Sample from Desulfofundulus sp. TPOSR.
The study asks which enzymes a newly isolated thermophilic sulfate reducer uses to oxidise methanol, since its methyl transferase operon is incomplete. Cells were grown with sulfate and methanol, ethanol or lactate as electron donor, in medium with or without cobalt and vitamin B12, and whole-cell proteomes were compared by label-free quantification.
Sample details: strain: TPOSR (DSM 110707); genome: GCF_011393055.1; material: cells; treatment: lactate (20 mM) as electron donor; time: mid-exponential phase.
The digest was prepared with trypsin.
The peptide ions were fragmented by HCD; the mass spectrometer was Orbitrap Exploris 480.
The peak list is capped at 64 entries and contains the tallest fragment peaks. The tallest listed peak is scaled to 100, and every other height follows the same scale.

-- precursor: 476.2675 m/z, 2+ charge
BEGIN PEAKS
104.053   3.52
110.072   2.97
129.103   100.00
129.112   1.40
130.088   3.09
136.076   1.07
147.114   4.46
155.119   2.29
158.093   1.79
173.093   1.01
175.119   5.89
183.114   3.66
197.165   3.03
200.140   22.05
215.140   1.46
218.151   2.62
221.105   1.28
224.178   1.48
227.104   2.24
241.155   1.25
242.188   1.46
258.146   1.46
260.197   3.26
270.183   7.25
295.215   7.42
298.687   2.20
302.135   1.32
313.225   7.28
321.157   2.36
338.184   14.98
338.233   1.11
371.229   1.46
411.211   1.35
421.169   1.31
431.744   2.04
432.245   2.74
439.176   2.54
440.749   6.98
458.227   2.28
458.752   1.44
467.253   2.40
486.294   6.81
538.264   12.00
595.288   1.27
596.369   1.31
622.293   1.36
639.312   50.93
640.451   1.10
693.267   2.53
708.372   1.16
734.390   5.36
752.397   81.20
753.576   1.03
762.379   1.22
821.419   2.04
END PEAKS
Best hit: AKLTAEYR, probability 0.99
Mass error: +2.0 ppm
Share of listed intensity explained: 56%
Backbone bonds with an ion: 6 of 7
Neutral mass: 950.520 Da
Order taken from the database: A5-E6
Fragment ions:
129.112 → imm. R
136.076 → imm. Y
158.093 → y1-NH3
173.093 → internal TA
175.119 → y1
183.114 → b2-NH3
200.140 → b2
215.140 → internal LT
242.188 → internal KL
295.215 → b3-H2O
302.135 → internal TAE
313.225 → b3
321.157 → y2-NH3
338.184 → y2
431.744 → y7-H2O++
440.749 → y7++
538.264 → y4
639.312 → y5
734.390 → y6-H2O
752.397 → y6